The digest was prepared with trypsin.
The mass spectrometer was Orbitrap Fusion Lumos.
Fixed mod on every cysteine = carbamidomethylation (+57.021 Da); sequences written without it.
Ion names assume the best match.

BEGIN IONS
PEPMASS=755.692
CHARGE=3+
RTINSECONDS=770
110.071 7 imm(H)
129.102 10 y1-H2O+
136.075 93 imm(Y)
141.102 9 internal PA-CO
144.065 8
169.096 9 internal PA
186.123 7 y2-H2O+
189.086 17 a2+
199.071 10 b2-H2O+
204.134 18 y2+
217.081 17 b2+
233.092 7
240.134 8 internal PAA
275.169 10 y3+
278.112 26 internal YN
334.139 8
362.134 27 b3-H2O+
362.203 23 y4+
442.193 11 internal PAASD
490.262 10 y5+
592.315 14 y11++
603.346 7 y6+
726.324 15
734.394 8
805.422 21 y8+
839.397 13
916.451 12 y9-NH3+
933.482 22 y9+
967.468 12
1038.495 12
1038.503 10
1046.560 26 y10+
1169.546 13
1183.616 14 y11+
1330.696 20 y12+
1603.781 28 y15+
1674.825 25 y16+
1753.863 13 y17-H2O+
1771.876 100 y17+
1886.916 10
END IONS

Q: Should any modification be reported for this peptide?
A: No modifications to list.

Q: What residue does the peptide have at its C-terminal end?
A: K, lysine.

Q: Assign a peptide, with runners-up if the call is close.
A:
1. DTYNPAASDFHLQAMIQSAGK - 99%

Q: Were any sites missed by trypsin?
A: No.

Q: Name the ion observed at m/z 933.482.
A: m/z 933.482 is labelled y9+, which refers to the last 9 residues (QAMIQSAGK), charge 1+.

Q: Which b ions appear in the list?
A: b2.